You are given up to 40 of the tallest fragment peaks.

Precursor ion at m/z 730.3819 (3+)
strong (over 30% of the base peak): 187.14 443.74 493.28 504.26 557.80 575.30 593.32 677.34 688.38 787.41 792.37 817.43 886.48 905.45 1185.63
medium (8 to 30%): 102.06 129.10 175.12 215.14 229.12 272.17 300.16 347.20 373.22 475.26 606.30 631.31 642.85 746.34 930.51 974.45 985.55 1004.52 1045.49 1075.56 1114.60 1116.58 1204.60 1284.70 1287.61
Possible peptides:
* YRPGALEVVEAVLDAMQTAR (fairly high, 90%)
Chemical formula: C95H157N27O30S
Calculated mass: 2188.1310 Da
Mass error: -3.3 ppm
Cleavages seen: 12 of 19
Protein's organism: Nitratidesulfovibrio vulgaris
Neutral mass: 2188.124 Da
Fragment matches: y1 at 175.12, y3 at 347.20, y4 at 475.26, y5 at 606.30, y6 at 677.34, y7 at 792.37, y8 at 905.45, y9 at 1004.52, y10 at 1075.56, y11 at 1204.60, b7 at 787.41, b8 at 886.48, b8^2 at 443.74, b9 at 985.55, b9^2 at 493.28, b10 at 1114.60, b10^2 at 557.80, b11 at 1185.63, b11^2 at 593.32, b12 at 1284.70, b12^2 at 642.85, internal-EV at 229.12, internal-VEA at 300.16, Imm-E at 102.06

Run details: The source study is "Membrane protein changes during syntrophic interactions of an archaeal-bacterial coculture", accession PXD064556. Organisms in this study: Nitratidesulfovibrio vulgaris str. Hildenborough and Methanococcus maripaludis S2. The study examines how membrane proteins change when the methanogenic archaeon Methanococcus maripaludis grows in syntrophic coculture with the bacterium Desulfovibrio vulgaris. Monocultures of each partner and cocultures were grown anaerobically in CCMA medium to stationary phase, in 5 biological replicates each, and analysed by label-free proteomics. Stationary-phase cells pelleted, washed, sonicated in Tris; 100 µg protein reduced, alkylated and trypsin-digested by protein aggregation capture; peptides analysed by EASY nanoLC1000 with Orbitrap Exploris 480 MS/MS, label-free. Experimental condition: material: whole cells; medium: CCMA medium, anaerobic, 37 °C; time: stationary phase. enzyme=trypsin. Fragment spectra were generated by HCD and measured on Orbitrap Exploris 480.